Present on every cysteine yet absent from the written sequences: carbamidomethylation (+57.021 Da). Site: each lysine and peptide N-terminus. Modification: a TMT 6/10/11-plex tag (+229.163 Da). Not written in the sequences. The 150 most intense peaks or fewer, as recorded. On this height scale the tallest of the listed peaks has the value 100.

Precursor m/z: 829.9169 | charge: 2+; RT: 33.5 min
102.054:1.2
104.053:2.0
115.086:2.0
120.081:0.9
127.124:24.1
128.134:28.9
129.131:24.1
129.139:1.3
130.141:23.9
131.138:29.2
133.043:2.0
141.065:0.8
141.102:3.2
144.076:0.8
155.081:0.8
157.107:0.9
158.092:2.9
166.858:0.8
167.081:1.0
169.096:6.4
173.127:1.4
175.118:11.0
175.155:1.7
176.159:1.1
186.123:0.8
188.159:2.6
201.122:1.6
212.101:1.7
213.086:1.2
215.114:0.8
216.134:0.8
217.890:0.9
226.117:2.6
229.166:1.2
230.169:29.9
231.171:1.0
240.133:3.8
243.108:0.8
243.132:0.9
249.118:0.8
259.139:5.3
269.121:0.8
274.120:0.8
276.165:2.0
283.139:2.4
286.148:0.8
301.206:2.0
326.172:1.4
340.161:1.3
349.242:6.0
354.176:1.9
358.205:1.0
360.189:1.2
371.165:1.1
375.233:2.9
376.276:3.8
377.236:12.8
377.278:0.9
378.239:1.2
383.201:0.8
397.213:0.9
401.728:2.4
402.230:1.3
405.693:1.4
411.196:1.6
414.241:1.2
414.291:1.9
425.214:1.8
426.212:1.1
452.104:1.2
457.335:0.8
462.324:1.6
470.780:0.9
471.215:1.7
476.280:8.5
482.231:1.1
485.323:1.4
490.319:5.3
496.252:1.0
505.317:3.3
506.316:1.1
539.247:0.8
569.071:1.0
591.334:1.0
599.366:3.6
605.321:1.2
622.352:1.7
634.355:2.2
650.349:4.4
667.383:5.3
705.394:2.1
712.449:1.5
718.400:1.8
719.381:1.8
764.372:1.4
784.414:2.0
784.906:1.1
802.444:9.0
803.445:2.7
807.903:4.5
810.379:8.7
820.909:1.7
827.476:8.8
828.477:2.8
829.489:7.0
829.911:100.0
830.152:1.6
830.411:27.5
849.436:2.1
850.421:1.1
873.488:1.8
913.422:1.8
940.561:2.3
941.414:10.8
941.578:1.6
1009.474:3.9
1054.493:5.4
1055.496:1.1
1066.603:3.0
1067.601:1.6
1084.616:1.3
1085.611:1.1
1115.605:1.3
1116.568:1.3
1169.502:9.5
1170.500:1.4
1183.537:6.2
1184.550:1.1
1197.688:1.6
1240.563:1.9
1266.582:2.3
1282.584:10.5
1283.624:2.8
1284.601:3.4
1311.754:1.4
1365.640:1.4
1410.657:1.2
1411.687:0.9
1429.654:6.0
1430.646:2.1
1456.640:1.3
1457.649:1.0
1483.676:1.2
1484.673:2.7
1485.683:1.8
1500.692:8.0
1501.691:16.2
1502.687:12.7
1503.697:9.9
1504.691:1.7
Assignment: FLCCMLETVTR
How sure: 99%
Mods: only the fixed ones | Elemental formula: C68[13C]4H120N17[15N]O20S3 | Mass error: -0.0 ppm | Backbone bonds with an ion: 10 of 10 | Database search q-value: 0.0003 | Source protein: THO complex subunit 2 (THOC2, A0A8V0YJR6)
Matched peaks: 102.054: E immonium, 104.053: M immonium, 120.081: F immonium, 127.124: reporter, 128.134: reporter, 129.131: reporter, 129.139: reporter, 130.141: reporter, 131.138: reporter, 133.043: C(cam) immonium, 157.107: y(1)-H2O, 158.092: y(1)-NH3, 175.118: y(1), 230.169: intact tag, 231.171: intact tag M+1, 259.139: y(2)-NH3, 276.165: y(2), 349.242: a(1), 358.205: y(3)-NH3, 375.233: y(3), 377.236: b(1), 378.239: b(1) M+1, 452.104: int(CCM), 462.324: a(2), 476.280: y(4), 490.319: b(2), 605.321: y(5), 622.352: a(3), 650.349: b(3), 718.400: y(6), 810.379: b(4), 820.909: prec-H2O^2, 829.911: prec^2, 830.411: prec^2 M+1, 849.436: y(7), 913.422: a(5), 941.414: b(5), 1009.474: y(8), 1054.493: b(6), 1055.496: b(6) M+1, 1169.502: y(9), 1170.500: y(9) M+1, 1183.537: b(7), 1184.550: b(7) M+1, 1266.582: b(8)-H2O, 1282.584: y(10), 1284.601: b(8), 1365.640: b(9)-H2O

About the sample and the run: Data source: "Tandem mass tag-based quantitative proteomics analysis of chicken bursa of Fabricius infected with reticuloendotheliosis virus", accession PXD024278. The sample material stems from Gallus gallus. The digestion used trypsin. Measured on Q Exactive Plus (HCD).